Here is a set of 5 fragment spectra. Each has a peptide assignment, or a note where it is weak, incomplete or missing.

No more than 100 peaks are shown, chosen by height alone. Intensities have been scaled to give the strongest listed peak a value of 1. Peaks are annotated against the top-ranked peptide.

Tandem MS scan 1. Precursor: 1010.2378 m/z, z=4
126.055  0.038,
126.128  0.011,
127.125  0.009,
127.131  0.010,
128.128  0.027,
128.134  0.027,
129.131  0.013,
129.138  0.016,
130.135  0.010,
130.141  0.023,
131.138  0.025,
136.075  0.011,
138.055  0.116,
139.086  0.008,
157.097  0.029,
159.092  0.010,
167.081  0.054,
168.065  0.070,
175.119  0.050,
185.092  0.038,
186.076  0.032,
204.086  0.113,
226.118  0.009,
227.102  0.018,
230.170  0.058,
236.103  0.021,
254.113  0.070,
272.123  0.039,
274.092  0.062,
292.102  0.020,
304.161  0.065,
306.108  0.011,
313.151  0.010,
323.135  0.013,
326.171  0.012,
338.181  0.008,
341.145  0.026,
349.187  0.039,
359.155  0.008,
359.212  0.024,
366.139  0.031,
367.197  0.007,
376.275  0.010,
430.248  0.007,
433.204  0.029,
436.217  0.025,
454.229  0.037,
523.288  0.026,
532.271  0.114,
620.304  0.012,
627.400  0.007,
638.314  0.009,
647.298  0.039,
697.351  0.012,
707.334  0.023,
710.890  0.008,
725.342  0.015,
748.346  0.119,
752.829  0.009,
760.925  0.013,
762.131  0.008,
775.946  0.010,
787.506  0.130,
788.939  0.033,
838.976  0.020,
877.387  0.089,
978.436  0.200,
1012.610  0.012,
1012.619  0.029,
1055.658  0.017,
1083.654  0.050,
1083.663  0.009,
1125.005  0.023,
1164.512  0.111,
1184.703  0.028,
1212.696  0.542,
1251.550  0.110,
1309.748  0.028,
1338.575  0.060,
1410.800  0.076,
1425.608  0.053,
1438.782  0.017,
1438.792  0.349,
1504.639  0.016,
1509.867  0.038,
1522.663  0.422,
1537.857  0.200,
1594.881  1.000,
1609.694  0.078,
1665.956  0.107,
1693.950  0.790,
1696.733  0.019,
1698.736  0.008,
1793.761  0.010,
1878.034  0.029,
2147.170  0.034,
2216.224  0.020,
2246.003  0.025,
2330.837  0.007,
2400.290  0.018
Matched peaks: 175.119 y_1 +R | 304.161 y_2 +E | 433.204 y_3 +E | 532.271 y_4 +V | 647.298 y_5 +D | 748.346 y_6 +T | 877.387 y_7 +E | 978.436 y_8 +T | 1164.512 y_9 +W | 1251.550 y_10 +S | 1338.575 y_11 +S | 1425.608 y_12 +S | 1522.663 y_13 +P | 1609.694 y_14 +S | 1696.733 y_15 +S | 359.212 b_1 +[TMT6plex]-E | 430.248 b_2 +A | 787.506 b_3 +K[TMT6plex] | 1012.619 b_6 +PGA | 1083.654 b_7 +A | 1212.696 b_8 +E | 1309.748 b_9 +P | 1438.792 b_10 +E | 1537.857 b_11 +V | 1594.881 b_12 +G | 1693.950 b_13 +V | 1878.034 b_15 +PS | 1504.639 y_13-H2O | 752.829 y_13-H2O^2+ | 710.890 b_10-H2O^2+ | 760.925 b_11-NH3^2+ | 788.939 b_12-H2O^2+ | 2147.170 b_18-H3PO4 | 1055.658 a_7 | 1184.703 a_8 | 1410.800 a_10 | 1509.867 a_11 | 1665.956 a_13 | 157.097 internal-VG | 167.081 internal-PS-H2O | 185.092 internal-PS | 226.118 internal-PGA | 227.102 internal-EP | 254.113 internal-AAE-H2O | 272.123 internal-AAE | 326.171 internal-PEV | 359.155 internal-SSPS | 159.092 immonium W | 230.170 intact tag | 126.128 tag reporter | 127.125 tag reporter | 127.131 tag reporter | 128.128 tag reporter | 128.134 tag reporter | 129.131 tag reporter | 129.138 tag reporter | 130.135 tag reporter | 130.141 tag reporter | 131.138 tag reporter
First choice: [TMT6plex]-EAK[TMT6plex]PGAAEPEVGVPSSLS[Phospho]PSSPSSSWTETDVEER
Posterior probability: 65%
Also possible: [TMT6plex]-EAK[TMT6plex]PGAAEPEVGVPSS[Phospho]LSPSSPSSSWTETDVEER, 25%
The doubt is over which residue is modified.

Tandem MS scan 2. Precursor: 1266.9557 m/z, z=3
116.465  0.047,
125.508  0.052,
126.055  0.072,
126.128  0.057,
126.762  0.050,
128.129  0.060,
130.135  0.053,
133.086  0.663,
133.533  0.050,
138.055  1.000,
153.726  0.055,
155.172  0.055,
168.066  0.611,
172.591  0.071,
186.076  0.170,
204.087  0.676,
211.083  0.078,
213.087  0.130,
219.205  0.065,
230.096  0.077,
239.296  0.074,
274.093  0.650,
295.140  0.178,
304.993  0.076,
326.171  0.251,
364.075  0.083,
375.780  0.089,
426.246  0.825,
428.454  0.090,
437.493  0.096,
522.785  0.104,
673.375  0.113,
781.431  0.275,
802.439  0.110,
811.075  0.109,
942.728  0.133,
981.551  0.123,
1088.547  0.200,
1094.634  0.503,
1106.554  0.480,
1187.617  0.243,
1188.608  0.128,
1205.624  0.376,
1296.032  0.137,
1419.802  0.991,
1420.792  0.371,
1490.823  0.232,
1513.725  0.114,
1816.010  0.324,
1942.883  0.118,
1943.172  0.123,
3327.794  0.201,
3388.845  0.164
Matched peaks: 426.246 y_4 | 781.431 y_9 | 981.551 y_11 +SL | 1094.634 y_12 +L | 1419.802 y_15 +PLD | 1490.823 y_16 +A | 1816.010 y_19 +PDL | 673.375 b_5 | 1106.554 b_10 | 1205.624 b_11 +V | 1088.547 b_10-H2O | 1187.617 b_11-H2O | 213.087 internal-PD | 326.171 internal-PDL | 126.128 tag reporter | 128.129 tag reporter | 130.135 tag reporter
First choice: [TMT6plex]-GESVASTASSVPC[Carbamidomethyl]S[Phospho]PQEPDLAPLDLSLGGAGIPGPR
Posterior probability: 90%
Also possible: none in contention
Molecular formula: C156[13C]4H262N42[15N]O59PS
Calculated monoisotopic mass: 3797.8386 Da
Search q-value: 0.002
Order not shown by the fragments: G1-A5, S6-S10, P12-E17, P18-L20, P22-D24, S26-L27, G28-I32, P33-R36

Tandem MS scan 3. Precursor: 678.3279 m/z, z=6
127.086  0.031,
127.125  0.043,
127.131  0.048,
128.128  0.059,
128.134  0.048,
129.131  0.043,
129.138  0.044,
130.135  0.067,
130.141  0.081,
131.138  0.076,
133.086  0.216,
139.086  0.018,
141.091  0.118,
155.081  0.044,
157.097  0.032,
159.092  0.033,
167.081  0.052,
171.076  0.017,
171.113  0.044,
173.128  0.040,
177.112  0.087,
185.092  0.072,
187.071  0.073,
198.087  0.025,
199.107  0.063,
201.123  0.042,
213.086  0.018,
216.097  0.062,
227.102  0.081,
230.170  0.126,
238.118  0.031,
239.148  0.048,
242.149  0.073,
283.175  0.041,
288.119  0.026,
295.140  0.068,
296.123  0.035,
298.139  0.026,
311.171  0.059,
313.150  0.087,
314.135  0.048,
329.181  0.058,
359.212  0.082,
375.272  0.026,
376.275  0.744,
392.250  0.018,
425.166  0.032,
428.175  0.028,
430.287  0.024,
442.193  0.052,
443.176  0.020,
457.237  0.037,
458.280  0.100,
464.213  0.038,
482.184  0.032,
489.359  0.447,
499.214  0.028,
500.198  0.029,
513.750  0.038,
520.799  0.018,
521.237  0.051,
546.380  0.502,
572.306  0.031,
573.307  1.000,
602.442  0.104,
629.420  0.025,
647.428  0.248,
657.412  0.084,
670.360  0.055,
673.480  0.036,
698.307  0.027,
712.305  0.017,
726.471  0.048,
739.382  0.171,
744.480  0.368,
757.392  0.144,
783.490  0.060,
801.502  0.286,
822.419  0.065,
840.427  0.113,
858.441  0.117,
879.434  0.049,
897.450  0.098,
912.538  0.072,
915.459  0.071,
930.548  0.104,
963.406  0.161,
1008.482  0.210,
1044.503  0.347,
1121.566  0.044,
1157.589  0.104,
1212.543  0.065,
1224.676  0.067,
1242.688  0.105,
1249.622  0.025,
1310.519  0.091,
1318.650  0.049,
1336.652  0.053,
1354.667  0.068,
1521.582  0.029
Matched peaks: 376.275 y_1 +K[TMT6plex] | 489.359 y_2 +L | 546.380 y_3 +G | 647.428 y_4 +T | 744.480 y_5 +P | 801.502 y_6 +G | 930.548 y_7 +E | 1242.688 y_10 +PSQ | 359.212 b_1 +[TMT6plex]-E | 458.280 b_2 +V | 573.307 b_3 +D | 670.360 b_4 +P | 757.392 b_5 +S | 858.441 b_6 +T | 915.459 b_7 +G | 1044.503 b_8 +E | 1157.589 b_9 +L | 629.420 y_4-H2O | 726.471 y_5-H2O | 783.490 y_6-H2O | 392.250 y_6-H2O^2+ | 912.538 y_7-H2O | 520.799 y_8-H2O^2+ | 1224.676 y_10-H2O | 739.382 b_5-H2O | 840.427 b_6-H2O | 897.450 b_7-H2O | 1354.667 b_11-H3PO4 | 430.287 a_2 | 127.086 internal-GP-CO | 155.081 internal-GP | 157.097 internal-PS-CO | 167.081 internal-PS-H2O | 171.113 internal-GL | 173.128 internal-SL-CO | 185.092 internal-PS | 187.071 internal-GE | 198.087 internal-SQ-H2O | 199.107 internal-PT | 201.123 internal-SL | 213.086 internal-DP | 216.097 internal-SQ | 227.102 internal-PE | 242.149 internal-LQ | 288.119 internal-TGE | 295.140 internal-PSQ-H2O | 296.123 internal-PES-H2O | 313.150 internal-PSQ | 314.135 internal-PES | 428.175 internal-DPSQ | 442.193 internal-PSQE | 443.176 internal-PESE | 499.214 internal-PSQEG | 500.198 internal-PESEG | 230.170 intact tag | 127.125 tag reporter | 127.131 tag reporter | 128.128 tag reporter | 128.134 tag reporter | 129.131 tag reporter | 129.138 tag reporter | 130.135 tag reporter | 130.141 tag reporter | 131.138 tag reporter
First choice: [TMT6plex]-EVDPSTGELQS[Phospho]LQMPESEGPSSLDPSQEGPTGLK[TMT6plex]
Posterior probability: 50%
Also possible: [TMT6plex]-EVDPSTGELQSLQMPES[Phospho]EGPSSLDPSQEGPTGLK[TMT6plex], 15%; [TMT6plex]-EVDPSTGELQSLQMPESEGPSS[Phospho]LDPSQEGPTGLK[TMT6plex], 15%; [TMT6plex]-EVDPSTGELQSLQMPESEGPS[Phospho]SLDPSQEGPTGLK[TMT6plex], 15%
The doubt is over which residue is modified.

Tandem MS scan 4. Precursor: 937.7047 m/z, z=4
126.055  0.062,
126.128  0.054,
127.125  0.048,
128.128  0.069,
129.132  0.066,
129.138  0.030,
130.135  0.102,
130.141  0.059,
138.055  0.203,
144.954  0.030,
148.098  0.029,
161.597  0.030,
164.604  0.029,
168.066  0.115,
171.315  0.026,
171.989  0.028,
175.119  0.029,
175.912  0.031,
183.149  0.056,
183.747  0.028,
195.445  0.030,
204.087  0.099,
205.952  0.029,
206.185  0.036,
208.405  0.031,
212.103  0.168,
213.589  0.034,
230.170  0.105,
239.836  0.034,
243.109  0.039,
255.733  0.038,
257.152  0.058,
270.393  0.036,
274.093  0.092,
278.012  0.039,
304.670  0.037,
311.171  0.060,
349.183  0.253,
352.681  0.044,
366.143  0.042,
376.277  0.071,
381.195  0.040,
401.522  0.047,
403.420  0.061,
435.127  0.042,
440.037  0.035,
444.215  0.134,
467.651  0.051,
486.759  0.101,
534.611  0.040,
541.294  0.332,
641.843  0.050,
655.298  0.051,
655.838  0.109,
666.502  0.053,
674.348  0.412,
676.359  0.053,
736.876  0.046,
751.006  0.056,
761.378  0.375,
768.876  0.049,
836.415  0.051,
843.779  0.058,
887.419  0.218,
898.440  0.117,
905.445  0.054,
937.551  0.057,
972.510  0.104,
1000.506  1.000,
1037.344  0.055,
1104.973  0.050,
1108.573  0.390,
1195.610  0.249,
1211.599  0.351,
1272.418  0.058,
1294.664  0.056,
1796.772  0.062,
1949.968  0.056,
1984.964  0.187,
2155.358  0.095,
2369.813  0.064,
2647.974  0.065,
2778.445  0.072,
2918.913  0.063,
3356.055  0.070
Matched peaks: 175.119 y_1 +R | 349.183 y_3 +SS | 674.348 y_6 +PLD | 898.440 y_8 +HS | 1108.573 y_10 +PL | 1195.610 y_11 +S | 1984.964 y_19 | 541.294 b_3 +[TMT6plex]-SSH | 352.681 b_4^2+ +Y | 761.378 b_5 +G | 381.195 b_5^2+ | 655.298 b_10^2+ | 887.419 b_7-H3PO4 | 444.215 b_7-H3PO4^2+ | 1000.506 b_8-H3PO4 | 1211.599 b_10-H3PO4 | 655.838 b_11-H3PO4^2+ | 212.103 internal-PN | 243.109 internal-NQ | 311.171 internal-PNV | 230.170 intact tag | 126.128 tag reporter | 127.125 tag reporter | 128.128 tag reporter | 129.132 tag reporter | 129.138 tag reporter | 130.135 tag reporter | 130.141 tag reporter
First choice: [TMT6plex]-SSHYGGS[Phospho]LPNVNQIGSGLAEFQSPLHSPLDSSR
Posterior probability: 90%
Also possible: none in contention
Molecular formula: C156[13C]4H249N45[15N]O56P
Calculated monoisotopic mass: 3746.7893 Da
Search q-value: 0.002
Order not shown by the fragments: S1-H3, G6-N10, V11-I14, G15-Q22, P24-L25, H26-S27, P28-D30

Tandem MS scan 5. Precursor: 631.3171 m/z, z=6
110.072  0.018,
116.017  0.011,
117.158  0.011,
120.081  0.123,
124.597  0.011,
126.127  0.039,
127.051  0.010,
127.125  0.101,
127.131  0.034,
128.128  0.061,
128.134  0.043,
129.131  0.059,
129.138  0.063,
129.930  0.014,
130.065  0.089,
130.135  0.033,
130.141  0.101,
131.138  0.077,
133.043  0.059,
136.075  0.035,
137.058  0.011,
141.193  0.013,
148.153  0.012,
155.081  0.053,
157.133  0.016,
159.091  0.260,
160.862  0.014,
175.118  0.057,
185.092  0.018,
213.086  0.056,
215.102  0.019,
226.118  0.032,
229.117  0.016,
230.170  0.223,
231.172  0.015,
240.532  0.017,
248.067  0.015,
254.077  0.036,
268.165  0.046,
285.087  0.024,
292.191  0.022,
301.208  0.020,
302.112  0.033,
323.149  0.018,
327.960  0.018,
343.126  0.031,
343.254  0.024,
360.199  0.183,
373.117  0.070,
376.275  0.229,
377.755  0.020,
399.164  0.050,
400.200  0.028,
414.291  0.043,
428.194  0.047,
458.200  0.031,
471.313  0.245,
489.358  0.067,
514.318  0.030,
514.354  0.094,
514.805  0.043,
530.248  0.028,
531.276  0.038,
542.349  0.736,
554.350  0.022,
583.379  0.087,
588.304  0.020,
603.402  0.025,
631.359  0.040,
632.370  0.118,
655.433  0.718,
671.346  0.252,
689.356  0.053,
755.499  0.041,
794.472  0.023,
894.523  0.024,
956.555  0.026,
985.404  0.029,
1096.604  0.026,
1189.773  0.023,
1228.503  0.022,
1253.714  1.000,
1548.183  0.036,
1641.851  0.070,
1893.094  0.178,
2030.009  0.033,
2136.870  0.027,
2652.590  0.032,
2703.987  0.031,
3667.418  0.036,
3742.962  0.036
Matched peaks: 175.118 y_1 +R | 360.199 y_3 +NA | 671.346 y_6 +PVD | 514.805 y_7^2+ +K[TMT6plex] | 1253.714 y_9 +PQ | 1641.851 y_12 +SWD | 301.208 b_1 +[TMT6plex]-A | 414.291 b_2 +L | 471.313 b_3 +G | 542.349 b_4 +A | 655.433 b_5 +L | 956.555 b_8 +VDS | 458.200 y_4-NH3 | 514.354 a_4 | 155.081 internal-PG | 185.092 internal-PD-CO | 213.086 internal-PD | 215.102 internal-VD | 226.118 internal-PQ | 248.067 internal-SC[Carbamidomethyl] | 268.165 internal-PGL | 302.112 internal-DW | 373.117 internal-C[Carbamidomethyl]PD | 399.164 internal-PDW | 428.194 internal-PGLC[Carbamidomethyl] | 583.379 internal-PQK[TMT6plex] | 894.523 internal-PQK[TMT6plex]PVD | 133.043 immonium C(cam) | 159.091 immonium W | 230.170 intact tag | 126.127 tag reporter | 127.125 tag reporter | 127.131 tag reporter | 128.128 tag reporter | 128.134 tag reporter | 129.131 tag reporter | 129.138 tag reporter | 130.135 tag reporter | 130.141 tag reporter | 131.138 tag reporter | 231.172 intact tag iso1
First choice: [TMT6plex]-ALGALVDSC[Carbamidomethyl]APGLC[Carbamidomethyl]PDWESWDPQK[TMT6plex]PVDNAR
Posterior probability: 90%
Also possible: none in contention
Molecular formula: C160[13C]8H258N42[15N]2O51S2
Calculated monoisotopic mass: 3781.8598 Da
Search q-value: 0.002
Order not shown by the fragments: V6-S8, C9-E18, S19-D21, P22-Q23, P25-D27, N28-A29

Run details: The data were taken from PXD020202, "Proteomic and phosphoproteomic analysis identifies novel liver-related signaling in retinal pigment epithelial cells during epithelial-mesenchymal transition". The material is from Homo sapiens. Urea lysis, reduction/alkylation, trypsin digestion, TMT 10-plex labelling, high-pH reversed-phase fractionation (24 global, 12 Fe3+-IMAC phospho fractions), nano C18 LC on Q Exactive, data-dependent HCD top 12. Digestion of the proteins employed trypsin. Instrument | Q Exactive. Multiply charged fragments may be listed at their singly charged m/z, since the data were charge-deconvoluted.